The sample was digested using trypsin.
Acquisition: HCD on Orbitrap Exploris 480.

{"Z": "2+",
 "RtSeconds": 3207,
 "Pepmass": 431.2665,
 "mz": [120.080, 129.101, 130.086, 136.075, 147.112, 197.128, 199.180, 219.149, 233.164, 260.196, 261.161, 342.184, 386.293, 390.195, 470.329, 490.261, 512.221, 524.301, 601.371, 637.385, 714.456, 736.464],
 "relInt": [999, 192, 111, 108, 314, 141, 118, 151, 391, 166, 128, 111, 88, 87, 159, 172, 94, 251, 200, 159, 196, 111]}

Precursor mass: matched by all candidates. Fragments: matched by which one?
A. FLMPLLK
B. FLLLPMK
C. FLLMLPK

(A)
The number of matched b and y ions is 6 for A, 4 for B and 4 for C.

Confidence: almost certain
Fragment matches:
F immonium 120.080
y1-H2O 129.101
y1-NH3 130.086
y1 147.112
a2 233.164
y2 260.196
b2 261.161
internal-LMP 342.184
y4 470.329
y5 601.371
y6 714.456